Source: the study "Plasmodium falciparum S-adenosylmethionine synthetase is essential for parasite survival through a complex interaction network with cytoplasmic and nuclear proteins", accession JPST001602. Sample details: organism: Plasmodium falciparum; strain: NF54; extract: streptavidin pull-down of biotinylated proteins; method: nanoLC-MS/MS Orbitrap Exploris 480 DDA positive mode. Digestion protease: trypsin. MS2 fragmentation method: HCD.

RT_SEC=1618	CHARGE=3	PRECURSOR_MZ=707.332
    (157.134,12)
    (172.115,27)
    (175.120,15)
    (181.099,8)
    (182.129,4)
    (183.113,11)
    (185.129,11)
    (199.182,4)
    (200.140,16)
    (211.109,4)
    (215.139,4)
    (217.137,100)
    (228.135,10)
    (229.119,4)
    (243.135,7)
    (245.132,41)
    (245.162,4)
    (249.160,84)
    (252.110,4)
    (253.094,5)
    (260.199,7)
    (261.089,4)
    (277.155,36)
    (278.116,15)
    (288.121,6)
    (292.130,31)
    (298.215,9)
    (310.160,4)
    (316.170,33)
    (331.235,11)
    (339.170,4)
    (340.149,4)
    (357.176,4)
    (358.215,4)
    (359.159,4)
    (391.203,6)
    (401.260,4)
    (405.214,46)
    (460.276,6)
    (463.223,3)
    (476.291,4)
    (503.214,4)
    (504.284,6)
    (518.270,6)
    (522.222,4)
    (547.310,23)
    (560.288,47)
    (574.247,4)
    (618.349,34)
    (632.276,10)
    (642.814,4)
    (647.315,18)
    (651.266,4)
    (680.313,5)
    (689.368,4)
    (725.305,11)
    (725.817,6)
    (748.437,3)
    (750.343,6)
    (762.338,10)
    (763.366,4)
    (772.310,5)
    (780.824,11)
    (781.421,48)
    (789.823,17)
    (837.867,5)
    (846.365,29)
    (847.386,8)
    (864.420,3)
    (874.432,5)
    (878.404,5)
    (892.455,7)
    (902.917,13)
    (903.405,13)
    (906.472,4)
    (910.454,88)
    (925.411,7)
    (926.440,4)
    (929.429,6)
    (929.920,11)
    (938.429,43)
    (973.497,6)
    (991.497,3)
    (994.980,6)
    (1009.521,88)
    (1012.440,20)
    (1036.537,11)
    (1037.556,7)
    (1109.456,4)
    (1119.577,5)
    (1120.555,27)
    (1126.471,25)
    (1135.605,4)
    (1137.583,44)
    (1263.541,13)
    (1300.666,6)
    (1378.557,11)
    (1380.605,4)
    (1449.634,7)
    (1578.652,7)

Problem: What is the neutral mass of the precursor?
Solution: (m/z − 1.00728) × 3 = 2118.974 Da.

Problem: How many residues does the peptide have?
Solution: Length: 18 residues.

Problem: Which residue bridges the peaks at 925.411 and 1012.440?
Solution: The spacing of 87.029 matches serine (S), whose residue mass is 87.032.

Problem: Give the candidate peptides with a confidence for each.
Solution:
* MLAIIEADHNSYDENTQR, 99%

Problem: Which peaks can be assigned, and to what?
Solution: 175.120 = y1, 518.270 = y4, 647.315 = y5, 762.338 = y6, 925.411 = y7, 1012.440 = y8, 1126.471 = y9, 1263.541 = y10, 632.276 = y10^2, 1378.557 = y11, 725.305 = y12^2, 1578.652 = y13, 789.823 = y13^2, 846.365 = y14^2, 902.917 = y15^2, 938.429 = y16^2, 994.980 = y17^2, 245.132 = b2, 316.170 = b3, 1109.456 = y9-17, 780.824 = y13-18^2, 837.867 = y14-17^2, 929.429 = y16-18^2, 929.920 = y16-17^2, 217.137 = a2, 298.215 = internal LAI

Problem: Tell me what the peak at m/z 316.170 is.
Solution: It is b3 at m/z 316.170: the first 3 residues (MLA), charge 1+.

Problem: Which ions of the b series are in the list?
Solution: b2 and b3.